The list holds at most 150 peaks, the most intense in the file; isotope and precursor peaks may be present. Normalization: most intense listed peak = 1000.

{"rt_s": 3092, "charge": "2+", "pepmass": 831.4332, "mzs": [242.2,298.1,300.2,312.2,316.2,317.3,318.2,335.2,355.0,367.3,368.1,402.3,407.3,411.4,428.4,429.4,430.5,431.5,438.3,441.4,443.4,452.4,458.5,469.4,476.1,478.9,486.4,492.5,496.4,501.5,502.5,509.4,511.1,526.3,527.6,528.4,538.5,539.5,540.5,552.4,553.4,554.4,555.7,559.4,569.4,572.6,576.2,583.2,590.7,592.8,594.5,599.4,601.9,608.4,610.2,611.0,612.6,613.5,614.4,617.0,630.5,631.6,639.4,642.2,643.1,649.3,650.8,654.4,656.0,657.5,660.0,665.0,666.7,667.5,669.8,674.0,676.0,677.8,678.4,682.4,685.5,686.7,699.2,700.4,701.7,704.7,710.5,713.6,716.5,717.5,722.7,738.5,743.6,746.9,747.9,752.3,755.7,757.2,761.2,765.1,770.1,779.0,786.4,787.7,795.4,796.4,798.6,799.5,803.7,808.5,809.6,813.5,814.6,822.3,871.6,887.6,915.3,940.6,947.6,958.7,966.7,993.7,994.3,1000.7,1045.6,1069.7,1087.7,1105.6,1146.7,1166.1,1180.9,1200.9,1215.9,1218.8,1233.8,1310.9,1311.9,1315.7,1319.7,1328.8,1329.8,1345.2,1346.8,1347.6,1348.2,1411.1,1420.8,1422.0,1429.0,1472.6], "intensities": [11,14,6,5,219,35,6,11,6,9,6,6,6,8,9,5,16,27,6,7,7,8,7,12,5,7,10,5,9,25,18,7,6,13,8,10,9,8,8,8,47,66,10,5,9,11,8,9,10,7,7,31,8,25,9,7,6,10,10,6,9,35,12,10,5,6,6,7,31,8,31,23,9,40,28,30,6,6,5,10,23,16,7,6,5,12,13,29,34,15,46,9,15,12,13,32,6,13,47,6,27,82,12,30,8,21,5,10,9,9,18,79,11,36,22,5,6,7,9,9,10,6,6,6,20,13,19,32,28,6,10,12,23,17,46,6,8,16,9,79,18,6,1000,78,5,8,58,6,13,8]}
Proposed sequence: IKPSNETTSSTSIPIS (prob. 0.99)
Formula: C70H120N18O28
Theoretical neutral mass: 1660.8519 Da
Error: -0.1 ppm
Backbone bonds with an ion: 6 of 15
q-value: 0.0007
Protein: Small heat shock protein Hsp20 (NWMN_2287, A0A0H3KET3)
Species: Staphylococcus aureus
Neutral mass: 1660.852 Da
Stretches of unproven order: I1-K2, P3-T8, S9-T11, P14-I15
Ions assigned: 1346.8 is b13 | 316.2 is y3 | 779.0 is b15(2+) | 1328.8 is b13-18 | 1347.6 is b13 isotope | 1420.8 is y14 | 1233.8 is b12 | 599.4 is y6-18 | 1146.7 is b11 | 1215.9 is b12-18 | 871.6 is b8 | 1329.8 is b13-18 isotope | 1422.0 is y14 isotope

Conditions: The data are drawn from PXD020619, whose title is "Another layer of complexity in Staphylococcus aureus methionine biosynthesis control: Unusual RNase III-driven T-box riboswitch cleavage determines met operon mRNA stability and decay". Organism: Staphylococcus aureus subsp. aureus str. Newman. Proteins were proteolysed with trypsin. Acquired with CID fragmentation. Low-resolution MS/MS; allow 0.5 m/z on fragment masses.